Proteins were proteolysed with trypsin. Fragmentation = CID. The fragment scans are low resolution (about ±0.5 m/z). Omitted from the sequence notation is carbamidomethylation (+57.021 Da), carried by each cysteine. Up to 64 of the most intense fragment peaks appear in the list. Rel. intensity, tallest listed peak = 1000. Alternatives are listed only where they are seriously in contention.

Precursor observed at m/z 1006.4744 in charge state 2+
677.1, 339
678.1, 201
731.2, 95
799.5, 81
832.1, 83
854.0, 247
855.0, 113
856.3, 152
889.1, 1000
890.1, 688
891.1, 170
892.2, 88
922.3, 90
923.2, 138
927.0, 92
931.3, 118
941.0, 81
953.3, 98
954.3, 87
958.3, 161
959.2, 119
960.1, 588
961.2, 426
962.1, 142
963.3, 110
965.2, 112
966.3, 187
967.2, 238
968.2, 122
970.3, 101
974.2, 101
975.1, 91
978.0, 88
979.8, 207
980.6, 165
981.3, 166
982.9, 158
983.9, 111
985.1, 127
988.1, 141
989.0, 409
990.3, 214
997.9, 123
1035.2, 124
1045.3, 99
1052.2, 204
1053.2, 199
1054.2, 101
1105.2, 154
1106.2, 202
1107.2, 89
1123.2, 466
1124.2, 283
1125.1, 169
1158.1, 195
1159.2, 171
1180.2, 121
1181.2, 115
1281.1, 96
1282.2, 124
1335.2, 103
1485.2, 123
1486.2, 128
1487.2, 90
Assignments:
677.1  y5
889.1  y7 +PD
960.1  y8 +A
1123.2  y9 +Y
1180.2  y10 +G
856.3  y15²⁺
731.2  b7
832.1  b8 +T
1052.2  b10 +GY
1035.2  b10-NH3
1105.2  y9-H2O or b11-H2O
1106.2  y9-NH3 or b11-NH3
890.1  y7 iso1
961.2  y8 iso1
1124.2  y9 iso1
Candidate: SNVILGM[Oxidation]TGYAPDPEEFR [very strong, 99%]
Formula: C88H134N22O30S
Monoisotopic mass: 2010.9357 Da
Mass error: -0.7 ppm
Matched intensity: 42%
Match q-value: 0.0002
Precursor neutral mass: 2010.934 Da
Order taken from the database: S1-V3, I4-M7, P12-D13, P14-R18